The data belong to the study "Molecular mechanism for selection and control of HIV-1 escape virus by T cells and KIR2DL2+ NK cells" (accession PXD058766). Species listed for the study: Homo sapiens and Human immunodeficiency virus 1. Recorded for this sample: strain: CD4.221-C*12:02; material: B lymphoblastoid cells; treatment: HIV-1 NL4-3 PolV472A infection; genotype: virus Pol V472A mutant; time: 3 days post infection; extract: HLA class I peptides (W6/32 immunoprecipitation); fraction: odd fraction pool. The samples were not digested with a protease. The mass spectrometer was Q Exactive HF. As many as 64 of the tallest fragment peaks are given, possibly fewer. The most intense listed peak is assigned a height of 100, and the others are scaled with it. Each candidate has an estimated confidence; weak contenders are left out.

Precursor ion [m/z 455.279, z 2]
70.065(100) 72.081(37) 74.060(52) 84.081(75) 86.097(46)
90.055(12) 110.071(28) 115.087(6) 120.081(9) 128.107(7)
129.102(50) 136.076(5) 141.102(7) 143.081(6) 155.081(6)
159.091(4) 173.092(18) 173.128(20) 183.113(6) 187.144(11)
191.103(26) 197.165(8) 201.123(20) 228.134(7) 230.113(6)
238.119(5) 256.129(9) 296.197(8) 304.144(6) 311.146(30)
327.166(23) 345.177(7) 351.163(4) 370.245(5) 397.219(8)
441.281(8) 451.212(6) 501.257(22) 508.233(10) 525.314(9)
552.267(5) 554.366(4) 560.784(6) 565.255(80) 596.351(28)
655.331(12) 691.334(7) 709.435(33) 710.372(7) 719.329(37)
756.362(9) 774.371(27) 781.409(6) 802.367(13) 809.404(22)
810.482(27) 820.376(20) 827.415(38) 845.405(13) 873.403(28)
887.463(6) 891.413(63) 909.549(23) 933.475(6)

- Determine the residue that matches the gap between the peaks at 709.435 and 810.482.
  Measured gap 101.047 versus residue mass 101.048: a match to threonine (T).

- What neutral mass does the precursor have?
  Subtract 1.00728 from the m/z and multiply the result by 2: 908.543 Da.

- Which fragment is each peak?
  * 72.081 = immonium V
* 74.060 = immonium T
* 84.081 = immonium K-17
* 86.097 = immonium L/I
* 110.071 = immonium H
* 173.128 = a2
* 183.113 = b2-18
* 201.123 = b2
* 296.197 = b3-18
* 370.245 = int(KAGI)
* 397.219 = y4
* 525.314 = y5
* 596.351 = y6
* 709.435 = y7
* 810.482 = y8
* 909.549 = parent

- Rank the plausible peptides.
  VTIAKAGIH 0.99
Probably mixed in: RM[+15.9949]FGGPGTA, charge 2, m/z 455.22; its peaks: y1 90.055, y2 191.103, b2 304.144, y4 345.177, b3 451.212, b4 508.233, b5 565.255, b7 719.329, b8 820.376